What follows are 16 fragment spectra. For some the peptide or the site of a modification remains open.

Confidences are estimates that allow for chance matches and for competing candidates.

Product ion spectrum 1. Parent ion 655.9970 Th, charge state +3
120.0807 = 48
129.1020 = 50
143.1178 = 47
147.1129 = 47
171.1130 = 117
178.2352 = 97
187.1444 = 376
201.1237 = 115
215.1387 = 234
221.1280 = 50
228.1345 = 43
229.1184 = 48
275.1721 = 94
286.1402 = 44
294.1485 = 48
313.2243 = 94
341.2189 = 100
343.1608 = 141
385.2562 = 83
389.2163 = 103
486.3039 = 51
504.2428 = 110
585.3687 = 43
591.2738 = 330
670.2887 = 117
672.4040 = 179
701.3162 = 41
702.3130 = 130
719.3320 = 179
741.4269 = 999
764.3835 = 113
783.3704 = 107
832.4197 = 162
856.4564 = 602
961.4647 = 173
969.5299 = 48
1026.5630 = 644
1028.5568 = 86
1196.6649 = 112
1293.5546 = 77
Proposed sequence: TLVTFSDIQELQSN[+0.9840]NQK, fairly confident / TLVTFSDIQELQSNN[+0.9840]QK, doubtful
PTMs: deamidation on N14
Calculated monoisotopic mass: 1964.9691 Da
Mass error: +0.0 ppm
Precursor neutral mass: 1964.969 Da
Peaks accounted for for the leading candidate: 147.1129 (y1+); 275.1721 (y2+); 389.2163 (y3+); 504.2428 (y4+); 591.2738 (y5+); 719.3320 (y6+); 832.4197 (y7+); 961.4647 (y8+); 215.1387 (b2+); 764.3835 (b7+); 129.1020 (y1-H2O+); 701.3162 (y6-H2O+); 702.3130 (y6-NH3+); 187.1444 (a2+); 120.0807 (immonium F)

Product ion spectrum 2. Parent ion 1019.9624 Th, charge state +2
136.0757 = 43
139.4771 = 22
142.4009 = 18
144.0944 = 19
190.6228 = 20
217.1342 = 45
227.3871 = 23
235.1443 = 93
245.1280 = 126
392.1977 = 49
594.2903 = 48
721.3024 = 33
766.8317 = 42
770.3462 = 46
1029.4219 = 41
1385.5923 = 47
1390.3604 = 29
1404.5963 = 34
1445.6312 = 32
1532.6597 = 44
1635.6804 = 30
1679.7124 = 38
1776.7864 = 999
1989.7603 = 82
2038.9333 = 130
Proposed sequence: YVPFFLQDNPSDTSC[+57.0215]VK and a sodium ion in place of a proton (+21.982 Da), position not fixed by the fragments, tentative
Precursor neutral mass: 2037.910 Da
Peaks accounted for: 594.2903 (y5+); 1029.4219 (y9+); 1385.5923 (y12+); 1532.6597 (y13+); 766.8317 (y13++); 1679.7124 (y14+); 1776.7864 (y15+); 1445.6312 (b12+); 245.1280 (b2-H2O+); 235.1443 (a2+); 392.1977 (int PFF); 136.0757 (immonium Y)

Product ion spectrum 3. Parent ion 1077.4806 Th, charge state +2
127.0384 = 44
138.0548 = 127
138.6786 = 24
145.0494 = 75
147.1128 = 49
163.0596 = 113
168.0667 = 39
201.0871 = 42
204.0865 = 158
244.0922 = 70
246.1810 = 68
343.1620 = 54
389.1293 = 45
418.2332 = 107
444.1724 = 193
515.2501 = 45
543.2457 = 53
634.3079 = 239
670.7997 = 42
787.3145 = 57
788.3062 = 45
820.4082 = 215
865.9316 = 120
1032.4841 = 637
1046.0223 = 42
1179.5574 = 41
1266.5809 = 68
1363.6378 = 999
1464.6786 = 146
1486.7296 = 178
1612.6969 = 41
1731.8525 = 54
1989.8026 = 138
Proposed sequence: AEQDVM[+15.9949]TPSFPDSVSEGDVK, confident
PTMs: oxidation on M6
Calculated monoisotopic mass: 2152.9470 Da
Mass error: -0.2 ppm
From protein: Dihydrolipoyllysine-residue succinyltransferase component of 2-oxoglutarate dehydrogenase complex, mitochondrial (LOC113492358, A0A7E5VBH2)
Taxon: Trichoplusia ni
Precursor neutral mass: 2152.947 Da
Peaks accounted for: 147.1128 (y1+); 246.1810 (y2+); 418.2332 (y4+); 634.3079 (y6+); 820.4082 (y8+); 1032.4841 (y10+); 1179.5574 (y11+); 1266.5809 (y12+); 1363.6378 (y13+); 1464.6786 (y14+); 201.0871 (b2+); 444.1724 (b4+); 543.2457 (b5+); 1989.8026 (b19-H2O+); 515.2501 (a5+); 244.0922 (int QD); 343.1620 (int QDV); 389.1293 (int SEGD)

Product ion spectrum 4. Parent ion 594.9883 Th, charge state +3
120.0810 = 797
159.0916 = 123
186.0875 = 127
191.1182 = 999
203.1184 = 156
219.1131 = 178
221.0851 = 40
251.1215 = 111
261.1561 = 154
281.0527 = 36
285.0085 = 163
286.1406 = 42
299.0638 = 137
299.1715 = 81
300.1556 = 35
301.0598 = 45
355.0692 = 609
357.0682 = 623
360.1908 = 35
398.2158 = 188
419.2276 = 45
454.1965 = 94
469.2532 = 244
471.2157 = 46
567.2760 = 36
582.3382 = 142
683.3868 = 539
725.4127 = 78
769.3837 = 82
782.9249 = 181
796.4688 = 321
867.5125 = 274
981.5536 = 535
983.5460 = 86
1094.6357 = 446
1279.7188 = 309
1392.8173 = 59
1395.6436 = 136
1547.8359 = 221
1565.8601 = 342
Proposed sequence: AFN[+0.9840]GLGQLNALTLAHNK, fairly confident
PTMs: deamidation on N3
Calculated monoisotopic mass: 1781.9424 Da
Mass error: +0.4 ppm
From protein: Connectin-like (LOC113496187, A0A7E5VS15)
Taxon: Trichoplusia ni
Precursor neutral mass: 1781.943 Da
Peaks accounted for: 261.1561 (y2+); 398.2158 (y3+); 469.2532 (y4+); 582.3382 (y5+); 683.3868 (y6+); 796.4688 (y7+); 867.5125 (y8+); 981.5536 (y9+); 1094.6357 (y10+); 1279.7188 (y12+); 1392.8173 (y13+); 725.4127 (y14++); 782.9249 (y15++); 219.1131 (b2+); 1547.8359 (y15-NH3+); 191.1182 (a2+); 186.0875 (int GQ); 286.1406 (int N[+0.9840]GL); 299.1715 (int LGQ); 120.0810 (immonium F)

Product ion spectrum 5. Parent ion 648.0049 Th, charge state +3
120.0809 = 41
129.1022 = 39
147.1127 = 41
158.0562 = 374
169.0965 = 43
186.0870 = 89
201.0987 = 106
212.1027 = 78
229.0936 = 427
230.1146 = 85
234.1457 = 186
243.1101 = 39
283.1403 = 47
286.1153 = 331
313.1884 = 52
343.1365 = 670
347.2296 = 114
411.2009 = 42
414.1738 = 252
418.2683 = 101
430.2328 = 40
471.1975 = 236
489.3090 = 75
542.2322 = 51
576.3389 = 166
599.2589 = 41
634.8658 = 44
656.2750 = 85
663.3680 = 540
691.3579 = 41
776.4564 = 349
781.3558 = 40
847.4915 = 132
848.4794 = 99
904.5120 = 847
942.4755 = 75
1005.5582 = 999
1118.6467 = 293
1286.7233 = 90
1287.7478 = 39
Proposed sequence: [+43.0058]-GGAGGAGAGGPALTGALSSAALSK, fairly confident
PTMs: carbamylation on the N-terminus
Calculated monoisotopic mass: 1940.9916 Da
Mass error: +0.7 ppm
From protein: Heterogeneous nuclear ribonucleoprotein 27C isoform X1 (LOC113503328, A0A7E5WJW4)
Taxon: Trichoplusia ni
Precursor neutral mass: 1940.993 Da
Peaks accounted for: 147.1127 (y1+); 234.1457 (y2+); 347.2296 (y3+); 418.2683 (y4+); 489.3090 (y5+); 576.3389 (y6+); 663.3680 (y7+); 776.4564 (y8+); 847.4915 (y9+); 904.5120 (y10+); 1005.5582 (y11+); 1118.6467 (y12+); 1286.7233 (y14+); 158.0562 (b2+); 229.0936 (b3+); 286.1153 (b4+); 343.1365 (b5+); 414.1738 (b6+); 471.1975 (b7+); 542.2322 (b8+); 599.2589 (b9+); 656.2750 (b10+); 129.1022 (y1-H2O+); 634.8658 (y14-H2O++); 201.0987 (a3+); 169.0965 (int PA); 186.0870 (int GAG); 212.1027 (int GGP); 230.1146 (int TGA); 243.1101 (int GAGG); 283.1403 (int AGGP)

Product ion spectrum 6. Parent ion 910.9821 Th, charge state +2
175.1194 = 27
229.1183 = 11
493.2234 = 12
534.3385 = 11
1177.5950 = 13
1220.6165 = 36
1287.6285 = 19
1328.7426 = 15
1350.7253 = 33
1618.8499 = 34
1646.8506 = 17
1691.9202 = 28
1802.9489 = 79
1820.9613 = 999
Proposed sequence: EVIELPLMNPELFVR plus a sodium ion in place of a proton (+21.982 Da), site not determined, tentative
Precursor neutral mass: 1819.950 Da
Peaks accounted for: 175.1194 (y1+); 534.3385 (y4+); 1328.7426 (y11+); 1691.9202 (y14+); 229.1183 (b2+); 493.2234 (b4+); 1287.6285 (b11+); 1646.8506 (b14+); 1618.8499 (a14+); 1820.9613 (prec+)

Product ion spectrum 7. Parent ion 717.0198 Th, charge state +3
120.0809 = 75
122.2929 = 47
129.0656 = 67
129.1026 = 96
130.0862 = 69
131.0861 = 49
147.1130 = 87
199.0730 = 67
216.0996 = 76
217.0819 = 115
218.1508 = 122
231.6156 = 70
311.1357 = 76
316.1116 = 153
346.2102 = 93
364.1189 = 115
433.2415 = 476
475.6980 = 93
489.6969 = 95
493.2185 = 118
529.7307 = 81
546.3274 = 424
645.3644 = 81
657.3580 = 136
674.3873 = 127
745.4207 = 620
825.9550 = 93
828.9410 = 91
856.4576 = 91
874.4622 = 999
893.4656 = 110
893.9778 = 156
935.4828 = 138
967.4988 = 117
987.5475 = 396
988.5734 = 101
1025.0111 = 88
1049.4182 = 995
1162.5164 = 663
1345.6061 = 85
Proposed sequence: TN[+0.9840]M[+15.9949]EDDRVAILEAQLSQAK, confident
PTMs: deamidation on N2 and oxidation on M3
Calculated monoisotopic mass: 2148.0369 Da
Mass error: +0.3 ppm
Precursor neutral mass: 2148.038 Da
Peaks accounted for: 147.1130 (y1+); 218.1508 (y2+); 346.2102 (y3+); 433.2415 (y4+); 546.3274 (y5+); 674.3873 (y6+); 745.4207 (y7+); 874.4622 (y8+); 987.5475 (y9+); 828.9410 (y15++); 893.4656 (y16++); 217.0819 (b2+); 364.1189 (b3+); 489.6969 (b8++); 1049.4182 (b9+); 1162.5164 (b10+); 129.1026 (y1-H2O+); 130.0862 (y1-NH3+); 657.3580 (y6-NH3+); 856.4576 (y8-H2O+); 199.0730 (b2-H2O+); 216.0996 (int SQ)

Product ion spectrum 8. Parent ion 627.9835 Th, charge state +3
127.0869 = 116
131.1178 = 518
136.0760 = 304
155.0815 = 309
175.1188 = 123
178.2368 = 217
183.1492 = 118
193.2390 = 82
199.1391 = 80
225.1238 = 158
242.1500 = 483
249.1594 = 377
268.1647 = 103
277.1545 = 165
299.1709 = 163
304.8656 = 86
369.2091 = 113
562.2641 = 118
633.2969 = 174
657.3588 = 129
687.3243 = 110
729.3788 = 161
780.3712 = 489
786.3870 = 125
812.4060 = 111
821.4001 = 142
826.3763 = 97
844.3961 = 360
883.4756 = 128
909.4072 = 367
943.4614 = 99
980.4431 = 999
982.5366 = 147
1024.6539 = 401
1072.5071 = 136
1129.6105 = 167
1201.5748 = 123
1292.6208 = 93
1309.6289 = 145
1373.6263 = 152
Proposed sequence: LQGPITAEEVN[+0.9840]HM[+15.9949]LANK, fairly confident
PTMs: deamidation on N11 and oxidation on M13
Calculated monoisotopic mass: 1880.9302 Da
Mass error: -0.8 ppm
Precursor neutral mass: 1880.929 Da
Peaks accounted for: 729.3788 (y6+); 844.3961 (y7+); 943.4614 (y8+); 1072.5071 (y9+); 1201.5748 (y10+); 1373.6263 (y12+); 687.3243 (y12++); 242.1500 (b2+); 299.1709 (b3+); 1309.6289 (y12-CH4SO+); 225.1238 (b2-NH3+); 268.1647 (int GPI)

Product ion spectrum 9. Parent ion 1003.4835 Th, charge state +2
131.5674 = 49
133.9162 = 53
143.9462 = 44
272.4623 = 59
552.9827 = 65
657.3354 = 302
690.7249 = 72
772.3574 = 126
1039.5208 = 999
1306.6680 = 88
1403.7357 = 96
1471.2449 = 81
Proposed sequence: GSTGDQGPPGLPGIN[+0.9840]AENAPR, fairly confident
PTMs: deamidation on N15
Calculated monoisotopic mass: 2004.9501 Da
Mass error: +1.2 ppm
From protein: Collagen alpha-1(IV) chain (LOC113501211, A0A7E5WD26)
Taxon: Trichoplusia ni
Precursor neutral mass: 2004.952 Da
Peaks accounted for: 657.3354 (y6+); 772.3574 (y7+); 1039.5208 (y10+); 1306.6680 (y13+); 1403.7357 (y14+)

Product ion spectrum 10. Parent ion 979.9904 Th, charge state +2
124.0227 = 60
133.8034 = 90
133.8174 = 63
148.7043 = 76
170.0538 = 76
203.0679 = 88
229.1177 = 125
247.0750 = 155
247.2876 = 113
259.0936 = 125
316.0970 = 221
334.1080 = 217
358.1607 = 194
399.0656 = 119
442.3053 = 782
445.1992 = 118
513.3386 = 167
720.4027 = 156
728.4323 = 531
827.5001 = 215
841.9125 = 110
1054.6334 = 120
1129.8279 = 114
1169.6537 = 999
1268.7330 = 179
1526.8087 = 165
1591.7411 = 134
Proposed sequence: MDSVEEVN[+0.9840]NIVGSAAPVVK, fairly confident / MDSVEEVNN[+0.9840]IVGSAAPVVK, doubtful
PTMs: deamidation on N8
Calculated monoisotopic mass: 1957.9667 Da
Mass error: -0.2 ppm
From protein: Uncharacterized protein LOC113503390 (LOC113503390, A0A7E5WL96)
Taxon: Trichoplusia ni
Precursor neutral mass: 1957.966 Da
Peaks accounted for for the leading candidate: 442.3053 (y4+); 513.3386 (y5+); 728.4323 (y8+); 827.5001 (y9+); 1054.6334 (y11+); 1169.6537 (y12+); 1268.7330 (y13+); 1526.8087 (y15+); 247.0750 (b2+); 334.1080 (b3+); 316.0970 (b3-H2O+); 203.0679 (int DS); 229.1177 (int VE); 259.0936 (int EE); 358.1607 (int VEE)

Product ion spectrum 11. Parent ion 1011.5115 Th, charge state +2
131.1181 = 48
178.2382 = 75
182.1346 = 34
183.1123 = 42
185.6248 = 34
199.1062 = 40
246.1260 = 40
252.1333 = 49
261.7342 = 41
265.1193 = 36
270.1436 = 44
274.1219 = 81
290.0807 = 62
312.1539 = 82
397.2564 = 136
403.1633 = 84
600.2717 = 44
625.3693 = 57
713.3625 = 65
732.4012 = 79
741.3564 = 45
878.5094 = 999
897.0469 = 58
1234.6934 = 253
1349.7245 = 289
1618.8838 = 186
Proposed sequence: LC[+57.0215]EPTAN[+0.9840]GWLPGVLDHLK selected as M+1, fairly confident
PTMs: carbamidomethylation on C2 and deamidation on N7
Calculated monoisotopic mass: 2020.0088 Da
Precursor neutral mass: 2021.008 Da (M+1 peak)
Peaks accounted for: 397.2564 (y3+); 625.3693 (y5+); 878.5094 (y8+); 1234.6934 (y11+); 1349.7245 (y12+); 274.1219 (b2+); 403.1633 (b3+); 246.1260 (a2+); 199.1062 (int PT); 252.1333 (int PTA-H2O); 270.1436 (int PTA); 290.0807 (int C[+57.0215]E)

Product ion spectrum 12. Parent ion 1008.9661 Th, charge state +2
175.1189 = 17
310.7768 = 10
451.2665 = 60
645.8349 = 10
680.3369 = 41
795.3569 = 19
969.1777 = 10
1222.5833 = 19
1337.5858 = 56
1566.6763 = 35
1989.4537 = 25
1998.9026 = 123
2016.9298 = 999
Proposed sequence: NPVEGFSAGLIDDNDIYR with a sodium ion in place of a proton (+21.982 Da); the site is not settled, tentative
Precursor neutral mass: 2015.918 Da
Peaks accounted for: 175.1189 (y1+); 451.2665 (y3+); 680.3369 (y5+); 795.3569 (y6+); 1222.5833 (b12+); 1337.5858 (b13+); 1566.6763 (b15+); 2016.9298 (prec+)

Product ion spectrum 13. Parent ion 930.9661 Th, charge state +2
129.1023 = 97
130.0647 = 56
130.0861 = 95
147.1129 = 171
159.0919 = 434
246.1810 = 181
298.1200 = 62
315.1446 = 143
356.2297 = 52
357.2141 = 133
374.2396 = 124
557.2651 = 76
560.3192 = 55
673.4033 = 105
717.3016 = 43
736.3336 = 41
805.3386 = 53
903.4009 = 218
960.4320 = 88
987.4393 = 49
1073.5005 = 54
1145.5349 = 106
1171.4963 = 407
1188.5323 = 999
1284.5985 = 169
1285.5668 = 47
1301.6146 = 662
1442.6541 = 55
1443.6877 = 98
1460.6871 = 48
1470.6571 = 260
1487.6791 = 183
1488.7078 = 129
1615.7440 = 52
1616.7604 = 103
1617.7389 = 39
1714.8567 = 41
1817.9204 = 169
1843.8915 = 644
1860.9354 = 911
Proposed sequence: [+43.0058]-RDELC[+57.0215]SVGLDLWQVK, tentative
Precursor neutral mass: 1859.918 Da
Peaks accounted for: 147.1129 (y1+); 246.1810 (y2+); 374.2396 (y3+); 560.3192 (y4+); 673.4033 (y5+); 315.1446 (b2+); 557.2651 (b4+); 717.3016 (b5+); 903.4009 (b7+); 960.4320 (b8+); 1073.5005 (b9+); 1188.5323 (b10+); 1301.6146 (b11+); 1487.6791 (b12+); 1615.7440 (b13+); 129.1023 (y1-H2O+); 130.0861 (y1-NH3+); 356.2297 (y3-H2O+); 357.2141 (y3-NH3+); 1171.4963 (b10-NH3+); 1284.5985 (b11-NH3+); 1470.6571 (b12-NH3+); 1860.9354 (prec+); 159.0919 (immonium W)

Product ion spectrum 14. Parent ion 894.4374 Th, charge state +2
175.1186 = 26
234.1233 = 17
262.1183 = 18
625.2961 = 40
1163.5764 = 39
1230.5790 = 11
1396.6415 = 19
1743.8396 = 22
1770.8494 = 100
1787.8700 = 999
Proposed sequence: NFILDQTNVYPSAQR and a sodium ion in place of a proton (+21.982 Da), position not fixed by the fragments, tentative
Precursor neutral mass: 1786.860 Da
Peaks accounted for: 175.1186 (y1+); 1163.5764 (y10+); 262.1183 (b2+); 625.2961 (b5+); 1230.5790 (b10+); 1396.6415 (b12-H2O+); 234.1233 (a2+); 1787.8700 (prec+)

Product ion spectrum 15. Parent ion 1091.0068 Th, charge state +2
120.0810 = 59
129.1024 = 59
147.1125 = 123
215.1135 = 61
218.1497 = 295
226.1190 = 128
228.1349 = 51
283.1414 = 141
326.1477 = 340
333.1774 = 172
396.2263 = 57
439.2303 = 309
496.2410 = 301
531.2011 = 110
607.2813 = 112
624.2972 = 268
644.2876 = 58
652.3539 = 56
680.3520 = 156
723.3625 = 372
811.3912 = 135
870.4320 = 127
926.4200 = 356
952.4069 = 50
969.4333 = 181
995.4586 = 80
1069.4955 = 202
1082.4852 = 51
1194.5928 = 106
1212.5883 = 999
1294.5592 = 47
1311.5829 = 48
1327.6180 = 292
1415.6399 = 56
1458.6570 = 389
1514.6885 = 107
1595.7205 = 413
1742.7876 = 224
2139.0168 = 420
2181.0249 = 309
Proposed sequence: [+43.0058]-GPQLFHMDPSGTFVQYDAK, tentative
Precursor neutral mass: 2179.999 Da
Peaks accounted for: 147.1125 (y1+); 218.1497 (y2+); 333.1774 (y3+); 496.2410 (y4+); 624.2972 (y5+); 870.4320 (y7+); 1212.5883 (y11+); 1327.6180 (y12+); 1595.7205 (y14+); 1742.7876 (y15+); 326.1477 (b3+); 439.2303 (b4+); 723.3625 (b6+); 969.4333 (b8+); 1311.5829 (b12+); 1458.6570 (b13+); 129.1024 (y1-H2O+); 607.2813 (y5-NH3+); 1194.5928 (y11-H2O+); 952.4069 (b8-NH3+); 1294.5592 (b12-NH3+); 1082.4852 (prec-NH3++); 226.1190 (int PQ); 228.1349 (int VQ); 531.2011 (int FHMD); 120.0810 (immonium F)

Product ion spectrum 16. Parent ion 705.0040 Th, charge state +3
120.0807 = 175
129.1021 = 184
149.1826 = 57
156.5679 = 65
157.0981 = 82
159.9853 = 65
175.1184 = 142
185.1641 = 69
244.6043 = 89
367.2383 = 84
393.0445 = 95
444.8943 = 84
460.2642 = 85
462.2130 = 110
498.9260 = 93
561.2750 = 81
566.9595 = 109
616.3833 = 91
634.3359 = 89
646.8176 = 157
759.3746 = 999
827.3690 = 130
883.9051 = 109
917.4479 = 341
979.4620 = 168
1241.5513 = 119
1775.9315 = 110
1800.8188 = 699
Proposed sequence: GVGVFGTDAQETGIPSDVWR with a sodium ion in place of a proton (+21.982 Da); the site is not settled, tentative
Precursor neutral mass: 2111.990 Da
Peaks accounted for: 175.1184 (y1+); 759.3746 (y6+); 827.3690 (y15++); 1800.8188 (y16+); 157.0981 (b2+); 460.2642 (b5+); 1241.5513 (b13+); 129.1021 (a2+); 120.0807 (immonium F)

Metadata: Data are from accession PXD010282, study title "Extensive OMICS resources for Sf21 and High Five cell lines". Organisms in this study: Spodoptera frugiperda and Trichoplusia ni. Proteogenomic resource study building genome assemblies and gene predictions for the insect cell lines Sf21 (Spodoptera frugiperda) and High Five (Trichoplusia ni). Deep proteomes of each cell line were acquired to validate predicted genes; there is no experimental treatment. Proteolysis was carried out with trypsin. Fragments with a clear isotope pattern were recalculated as singly charged ions.